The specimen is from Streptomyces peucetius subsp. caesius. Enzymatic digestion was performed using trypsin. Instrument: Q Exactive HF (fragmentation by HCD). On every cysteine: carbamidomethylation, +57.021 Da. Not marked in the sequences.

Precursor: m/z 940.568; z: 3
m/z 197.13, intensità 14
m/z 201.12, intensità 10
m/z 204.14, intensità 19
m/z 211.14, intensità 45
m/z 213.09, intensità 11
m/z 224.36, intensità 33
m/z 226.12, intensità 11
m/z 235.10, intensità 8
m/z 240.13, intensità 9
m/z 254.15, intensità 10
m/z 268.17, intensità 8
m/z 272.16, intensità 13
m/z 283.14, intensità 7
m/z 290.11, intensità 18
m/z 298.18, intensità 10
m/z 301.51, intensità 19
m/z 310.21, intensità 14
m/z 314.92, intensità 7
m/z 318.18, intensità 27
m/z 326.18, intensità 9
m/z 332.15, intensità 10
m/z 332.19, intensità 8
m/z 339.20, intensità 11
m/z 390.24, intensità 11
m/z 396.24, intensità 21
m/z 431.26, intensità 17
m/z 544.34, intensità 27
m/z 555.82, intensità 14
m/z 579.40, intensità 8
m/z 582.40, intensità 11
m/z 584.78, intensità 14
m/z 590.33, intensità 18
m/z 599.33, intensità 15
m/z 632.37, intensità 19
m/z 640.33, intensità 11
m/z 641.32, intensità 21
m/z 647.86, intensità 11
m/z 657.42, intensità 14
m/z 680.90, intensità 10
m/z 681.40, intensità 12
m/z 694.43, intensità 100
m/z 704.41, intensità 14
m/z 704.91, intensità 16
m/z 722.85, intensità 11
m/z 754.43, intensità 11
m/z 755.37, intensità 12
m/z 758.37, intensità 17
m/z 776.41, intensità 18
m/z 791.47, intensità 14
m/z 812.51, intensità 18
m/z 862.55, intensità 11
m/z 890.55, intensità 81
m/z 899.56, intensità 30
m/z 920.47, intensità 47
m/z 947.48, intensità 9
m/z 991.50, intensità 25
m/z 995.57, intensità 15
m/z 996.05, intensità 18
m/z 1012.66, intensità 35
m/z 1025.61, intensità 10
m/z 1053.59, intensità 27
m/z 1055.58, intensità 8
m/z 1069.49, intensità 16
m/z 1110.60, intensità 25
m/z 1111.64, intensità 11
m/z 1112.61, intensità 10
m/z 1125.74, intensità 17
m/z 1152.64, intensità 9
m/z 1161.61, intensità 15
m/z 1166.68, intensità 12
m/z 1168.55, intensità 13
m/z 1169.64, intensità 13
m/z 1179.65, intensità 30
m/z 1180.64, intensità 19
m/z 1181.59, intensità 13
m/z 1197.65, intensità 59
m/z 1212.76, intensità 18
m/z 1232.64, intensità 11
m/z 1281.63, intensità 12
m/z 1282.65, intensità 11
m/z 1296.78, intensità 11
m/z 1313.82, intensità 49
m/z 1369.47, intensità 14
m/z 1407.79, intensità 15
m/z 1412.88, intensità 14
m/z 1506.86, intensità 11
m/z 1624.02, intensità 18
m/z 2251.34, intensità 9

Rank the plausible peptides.
RPVIIDPVYGSPLVTSLINKILLNGK
P(correct): 99%

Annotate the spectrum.
197.13 = int PV; 201.12 = int VT; 204.14 = y_2; 211.14 = int PL; 213.09 = int DP; 298.18 = int SPL; 310.21 = int PVI; 318.18 = y_3; 339.20 = b_6-NH3^2; 396.24 = b_7^2; 431.26 = y_4; 544.34 = y_5; 555.82 = b_10^2; 579.40 = b_5; 590.33 = b_11-H2O^2; 599.33 = b_11^2; 647.86 = b_12^2; 657.42 = y_6; 694.43 = b_6; 704.41 = b_13^2; 704.91 = b_13^2 M+1; 791.47 = b_7; 862.55 = a_8; 890.55 = b_8; 899.56 = y_8; 1012.66 = y_9; 1025.61 = a_9; 1053.59 = b_9; 1125.74 = y_10; 1179.65 = b_11-H2O; 1180.64 = b_11-NH3; 1197.65 = b_11; 1212.76 = y_11; 1296.78 = y_12-NH3; 1313.82 = y_12; 1407.79 = b_13; 1412.88 = y_13; 1506.86 = b_14
Probable second peptide in the scan: AAAQGQLDAGADVIYAAAGLAGSGSIEATAK/3 at m/z 940.15, with 390.24 = y_4; 776.41 = y_8; 991.50 = y_11; 1069.49 = b_12; 1161.61 = y_13; 1168.55 = b_13; 1232.64 = y_14